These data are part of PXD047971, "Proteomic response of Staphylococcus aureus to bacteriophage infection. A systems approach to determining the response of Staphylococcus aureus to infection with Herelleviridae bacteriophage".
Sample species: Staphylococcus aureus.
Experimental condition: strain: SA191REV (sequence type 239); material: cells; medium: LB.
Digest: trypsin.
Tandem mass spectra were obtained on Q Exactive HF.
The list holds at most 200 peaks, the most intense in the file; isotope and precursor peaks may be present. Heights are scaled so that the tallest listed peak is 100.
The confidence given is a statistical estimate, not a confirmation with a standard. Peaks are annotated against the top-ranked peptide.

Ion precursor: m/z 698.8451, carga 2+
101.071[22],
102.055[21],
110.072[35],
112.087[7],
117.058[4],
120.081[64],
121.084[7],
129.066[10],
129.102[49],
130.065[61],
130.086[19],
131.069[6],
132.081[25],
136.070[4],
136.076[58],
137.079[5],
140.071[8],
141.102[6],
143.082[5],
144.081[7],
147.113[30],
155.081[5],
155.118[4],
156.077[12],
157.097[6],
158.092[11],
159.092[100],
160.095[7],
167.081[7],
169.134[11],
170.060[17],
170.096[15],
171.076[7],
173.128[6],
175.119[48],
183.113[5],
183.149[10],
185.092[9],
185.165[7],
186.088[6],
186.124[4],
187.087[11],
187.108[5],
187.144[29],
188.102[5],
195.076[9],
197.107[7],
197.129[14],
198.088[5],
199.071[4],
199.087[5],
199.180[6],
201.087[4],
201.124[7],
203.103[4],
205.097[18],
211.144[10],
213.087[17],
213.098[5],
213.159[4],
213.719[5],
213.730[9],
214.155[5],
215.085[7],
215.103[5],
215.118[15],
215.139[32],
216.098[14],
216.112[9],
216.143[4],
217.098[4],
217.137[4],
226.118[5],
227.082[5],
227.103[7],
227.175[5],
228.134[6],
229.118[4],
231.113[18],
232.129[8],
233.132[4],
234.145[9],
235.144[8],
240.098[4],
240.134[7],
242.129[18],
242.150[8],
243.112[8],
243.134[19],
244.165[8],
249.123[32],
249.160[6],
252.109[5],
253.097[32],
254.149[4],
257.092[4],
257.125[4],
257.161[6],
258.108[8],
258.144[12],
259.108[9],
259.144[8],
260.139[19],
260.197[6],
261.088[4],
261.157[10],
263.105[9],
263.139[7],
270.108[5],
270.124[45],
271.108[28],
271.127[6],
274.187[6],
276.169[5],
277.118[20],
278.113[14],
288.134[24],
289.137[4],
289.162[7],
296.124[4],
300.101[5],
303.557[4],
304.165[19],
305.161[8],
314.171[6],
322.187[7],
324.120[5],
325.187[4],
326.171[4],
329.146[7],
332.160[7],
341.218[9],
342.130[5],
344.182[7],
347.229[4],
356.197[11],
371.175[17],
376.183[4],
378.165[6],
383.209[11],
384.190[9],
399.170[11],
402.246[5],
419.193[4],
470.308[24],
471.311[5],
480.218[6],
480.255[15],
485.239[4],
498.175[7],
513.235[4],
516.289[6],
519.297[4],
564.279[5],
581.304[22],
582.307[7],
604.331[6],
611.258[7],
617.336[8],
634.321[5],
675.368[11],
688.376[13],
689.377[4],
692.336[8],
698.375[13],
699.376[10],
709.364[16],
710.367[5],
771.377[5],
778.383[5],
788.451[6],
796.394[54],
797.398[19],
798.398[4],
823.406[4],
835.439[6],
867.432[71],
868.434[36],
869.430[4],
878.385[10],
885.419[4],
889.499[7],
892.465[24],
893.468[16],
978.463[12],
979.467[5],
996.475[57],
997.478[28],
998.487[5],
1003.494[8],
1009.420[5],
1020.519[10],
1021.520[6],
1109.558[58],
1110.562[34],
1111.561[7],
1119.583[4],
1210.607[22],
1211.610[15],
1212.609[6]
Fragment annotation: 175.119 [y1 +R]; 322.187 [y2 +F]; 480.255 [y4 +GT]; 581.304 [y5 +T]; 709.364 [y6 +Q]; 796.394 [y7 +S]; 867.432 [y8 +A]; 996.475 [y9 +E]; 1109.558 [y10 +L]; 1210.607 [y11 +T]; 288.134 [b2 +WT]; 158.092 [y1-17]; 305.161 [y2-17]; 564.279 [y5-17]; 692.336 [y6-17]; 778.383 [y7-18]; 978.463 [y9-18]; 270.124 [b2-18]; 383.209 [b3-18]; 260.139 [a2]; 314.171 [internal LEA]; 326.171 [internal TLE-18]; 344.182 [internal TLE]; 101.071 [Q immonium]; 102.055 [E immonium]; 112.087 [R-17 immonium]; 120.081 [F immonium]; 159.092 [W immonium]; 121.084 [F immonium iso1]; 160.095 [W immonium iso1]; 271.127 [b2-18 iso1]; 289.137 [b2 iso1]; 582.307 [y5 iso1]; 710.367 [y6 iso1]; 797.398 [y7 iso1]; 798.398 [y7 iso2]; 868.434 [y8 iso1]; 869.430 [y8 iso2]; 979.467 [y9-18 iso1]; 997.478 [y9 iso1]; 998.487 [y9 iso2]; 1110.562 [y10 iso1]; 1111.561 [y10 iso2]; 1211.610 [y11 iso1]; 1212.609 [y11 iso2]
Hits:
1. WTLEASQTGTFR (99%)
Formula: C62H93N17O20
Theoretical neutral mass: 1395.6783 Da
Precursor mass error: -1.9 ppm
Protein: Probable quinol oxidase subunit 2 (qoxA, Q99V36)
Observed mass: 1395.676 Da
Peptide ends: one end was not made by the enzyme
Stretches of unproven order: G9-T10